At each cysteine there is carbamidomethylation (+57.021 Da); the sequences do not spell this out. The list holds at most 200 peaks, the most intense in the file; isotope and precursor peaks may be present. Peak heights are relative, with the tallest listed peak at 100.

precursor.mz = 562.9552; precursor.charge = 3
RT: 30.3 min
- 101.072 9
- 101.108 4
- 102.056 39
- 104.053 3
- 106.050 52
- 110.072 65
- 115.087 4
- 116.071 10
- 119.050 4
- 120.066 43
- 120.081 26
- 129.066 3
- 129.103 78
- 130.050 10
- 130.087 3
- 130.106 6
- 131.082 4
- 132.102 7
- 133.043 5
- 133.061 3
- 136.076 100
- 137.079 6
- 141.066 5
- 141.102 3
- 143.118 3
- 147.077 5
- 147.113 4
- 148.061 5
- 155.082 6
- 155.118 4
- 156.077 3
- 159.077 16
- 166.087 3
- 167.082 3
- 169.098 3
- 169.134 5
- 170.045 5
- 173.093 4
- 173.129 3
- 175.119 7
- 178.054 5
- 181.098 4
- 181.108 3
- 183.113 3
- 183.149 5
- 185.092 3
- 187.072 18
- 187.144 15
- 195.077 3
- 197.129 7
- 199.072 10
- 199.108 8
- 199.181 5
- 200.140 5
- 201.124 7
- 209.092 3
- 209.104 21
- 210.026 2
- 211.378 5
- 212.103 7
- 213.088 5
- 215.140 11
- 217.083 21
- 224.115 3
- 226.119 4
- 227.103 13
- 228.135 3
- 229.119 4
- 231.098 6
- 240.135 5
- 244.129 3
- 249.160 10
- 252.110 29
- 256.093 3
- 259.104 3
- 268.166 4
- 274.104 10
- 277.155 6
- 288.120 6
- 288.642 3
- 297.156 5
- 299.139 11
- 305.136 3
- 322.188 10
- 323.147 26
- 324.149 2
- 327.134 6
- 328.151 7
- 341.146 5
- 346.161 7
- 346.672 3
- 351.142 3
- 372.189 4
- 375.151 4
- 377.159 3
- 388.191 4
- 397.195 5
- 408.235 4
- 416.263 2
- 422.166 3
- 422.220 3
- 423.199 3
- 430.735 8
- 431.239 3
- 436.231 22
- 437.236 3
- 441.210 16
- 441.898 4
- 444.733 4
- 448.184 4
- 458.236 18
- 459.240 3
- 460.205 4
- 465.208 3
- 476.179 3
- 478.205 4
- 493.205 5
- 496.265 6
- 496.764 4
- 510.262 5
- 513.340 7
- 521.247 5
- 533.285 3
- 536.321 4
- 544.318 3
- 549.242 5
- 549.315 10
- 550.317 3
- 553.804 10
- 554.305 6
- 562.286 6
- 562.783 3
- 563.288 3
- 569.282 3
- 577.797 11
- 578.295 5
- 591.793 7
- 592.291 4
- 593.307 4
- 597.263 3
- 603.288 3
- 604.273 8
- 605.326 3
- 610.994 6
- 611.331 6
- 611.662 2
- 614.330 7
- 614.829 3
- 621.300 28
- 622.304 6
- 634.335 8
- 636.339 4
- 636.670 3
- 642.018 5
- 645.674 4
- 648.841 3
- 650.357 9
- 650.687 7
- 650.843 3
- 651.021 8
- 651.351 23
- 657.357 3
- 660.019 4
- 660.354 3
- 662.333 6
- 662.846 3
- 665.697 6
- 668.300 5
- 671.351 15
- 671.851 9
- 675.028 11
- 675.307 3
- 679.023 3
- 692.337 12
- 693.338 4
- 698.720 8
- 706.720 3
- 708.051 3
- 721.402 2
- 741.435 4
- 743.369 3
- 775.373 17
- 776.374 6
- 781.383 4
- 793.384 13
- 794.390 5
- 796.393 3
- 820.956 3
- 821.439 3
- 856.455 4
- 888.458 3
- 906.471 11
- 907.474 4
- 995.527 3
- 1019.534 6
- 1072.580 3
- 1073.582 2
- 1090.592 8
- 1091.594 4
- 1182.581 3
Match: KASGNYATLIAHNPET
Estimated probability: 99%
Elemental formula: C73H115N21O25
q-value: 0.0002
Neutral mass: 1685.844 Da
Fragment matches: 120.066 (y1) | 346.161 (y3) | 460.205 (y4) | 597.263 (y5) | 299.139 (y5²⁺) | 668.300 (y6) | 781.383 (y7) | 200.140 (b2) | 458.236 (b5) | 621.300 (b6) | 692.337 (b7) | 346.672 (b7²⁺) | 793.384 (b8) | 397.195 (b8²⁺) | 906.471 (b9) | 1090.592 (b11) | 614.330 (b12²⁺) | 671.351 (b13²⁺) | 102.056 (y1-H2O) | 231.098 (y2-H2O) | 328.151 (y3-H2O) | 183.113 (b2-NH3) | 441.210 (b5-NH3) | 603.288 (b6-H2O) | 604.273 (b6-NH3) | 675.307 (b7-NH3) | 775.373 (b8-H2O) | 388.191 (b8-H2O²⁺) | 888.458 (b9-H2O) | 444.733 (b9-H2O²⁺) | 1072.580 (b11-H2O) | 605.326 (b12-H2O²⁺) | 101.108 (a1) | 593.307 (a6) | 259.104 (int. SGN) | 322.188 (int. IAH) | 323.147 (int. AHN) | 341.146 (int. NPE) | 422.166 (int. SGNY) | 436.231 (int. IAHN) | 478.205 (int. HNPE) | 110.072 (H immonium) | 136.076 (Y immonium) | 137.079 (Y immonium isotope) | 324.149 (int. AHN isotope) | 437.236 (int. IAHN isotope) | 459.240 (b5 isotope) | 614.829 (b12²⁺ isotope) | 622.304 (b6 isotope) | 671.851 (b13²⁺ isotope) | 693.338 (b7 isotope) | 776.374 (b8-H2O isotope) | 794.390 (b8 isotope) | 907.474 (b9 isotope) | 1073.582 (b11-H2O isotope) | 1091.594 (b11 isotope)
Probable co-eluting peptide: KENQKDIYYITGES, charge 3, m/z 563.28; its peaks: 106.050 (y1) | 372.189 (b3) | 743.369 (b6) | 856.455 (b7) | 1182.581 (b9)

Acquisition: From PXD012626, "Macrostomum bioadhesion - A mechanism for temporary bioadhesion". Organism: Macrostomum lignano. Footprint, tail tissue or PNA pull-down proteins reduced (DTT), alkylated (iodoacetamide), digested with trypsin, chymotrypsin, V8, LysC or LysN, ZipTip C18 cleanup; nano-HPLC C18 column coupled to Q Exactive. Recorded for this sample: strain: DV1; material: tail tissue; extract: deglycosylated. Proteins were subjected to digestion with Lys-N. Measured on Q Exactive (HCD).